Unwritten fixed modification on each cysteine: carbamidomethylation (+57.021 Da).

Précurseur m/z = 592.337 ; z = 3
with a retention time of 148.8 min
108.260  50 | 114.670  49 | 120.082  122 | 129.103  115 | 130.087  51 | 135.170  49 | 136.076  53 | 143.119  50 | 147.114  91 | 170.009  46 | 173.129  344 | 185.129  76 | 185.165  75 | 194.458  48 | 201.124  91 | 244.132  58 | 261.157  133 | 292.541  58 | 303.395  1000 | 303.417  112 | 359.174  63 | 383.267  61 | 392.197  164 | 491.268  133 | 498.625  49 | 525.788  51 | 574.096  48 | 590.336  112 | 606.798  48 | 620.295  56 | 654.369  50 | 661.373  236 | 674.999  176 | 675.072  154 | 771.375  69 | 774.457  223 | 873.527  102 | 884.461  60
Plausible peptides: {"TVNMLETIVLAVVMNK": "99%"}
PTMs: none
Chemical formula: C78H139N19O23S2
Calculated mass: 1773.9733 Da
Intensity explained: 48%
Bonds covered: 9 of 15
Protein: Large ribosomal subunit protein bL9m (mRpL9, Q9VF89)
Order not fixed by the main ion series: T1-V2, N3-I8
Fragment ions:
129.103 → y1-H2O
130.087 → y1-NH3
147.114 → y1
173.129 → a2
185.129 → internal LA
201.124 → b2
244.132 → y2-NH3
261.157 → y2
359.174 → internal NML
383.267 → internal VLAV
392.197 → y3
491.268 → y4
590.336 → y5
661.373 → y6
771.375 → b7-H2O
774.457 → y7
873.527 → y8
884.461 → b8-H2O

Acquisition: The biological source of the sample is Drosophila melanogaster. Digestion of the proteins employed trypsin. Fragmentation technique: HCD.